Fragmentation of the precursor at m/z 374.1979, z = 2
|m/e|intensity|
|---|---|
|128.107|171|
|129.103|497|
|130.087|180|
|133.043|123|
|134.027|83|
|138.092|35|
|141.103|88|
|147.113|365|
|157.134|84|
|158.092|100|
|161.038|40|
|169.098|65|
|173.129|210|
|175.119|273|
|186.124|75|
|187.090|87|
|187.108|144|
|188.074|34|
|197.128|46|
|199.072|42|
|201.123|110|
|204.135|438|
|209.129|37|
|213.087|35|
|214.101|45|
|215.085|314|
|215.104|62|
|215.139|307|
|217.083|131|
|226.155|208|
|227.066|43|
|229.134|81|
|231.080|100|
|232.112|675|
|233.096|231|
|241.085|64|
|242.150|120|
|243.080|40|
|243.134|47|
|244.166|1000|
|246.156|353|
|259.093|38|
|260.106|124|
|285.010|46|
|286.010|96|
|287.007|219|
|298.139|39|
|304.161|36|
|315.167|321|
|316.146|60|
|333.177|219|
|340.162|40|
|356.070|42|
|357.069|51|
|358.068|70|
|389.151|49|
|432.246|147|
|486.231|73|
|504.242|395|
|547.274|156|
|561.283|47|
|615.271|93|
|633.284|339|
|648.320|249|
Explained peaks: 147.113 -> y1; 204.135 -> y2; 333.177 -> y3; 432.246 -> y4; 547.274 -> y5; 648.320 -> y6; 201.123 -> b2; 129.103 -> y1-18; 130.087 -> y1-17; 186.124 -> y2-18; 187.108 -> y2-17; 315.167 -> y3-18; 298.139 -> b3-18; 173.129 -> a2
First choice: VTDVEGK
Match probability: 0.99
Modified residues: none
Calculated monoisotopic mass: 746.3810 Da
Error: +0.3 ppm
Share of listed intensity explained: 31%
Neutral mass: 746.381 Da
Residues the ladder does not order: none

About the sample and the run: Enzyme used for proteolysis: trypsin. The measurements used Q Exactive HF as the mass spectrometer and HCD for fragmentation.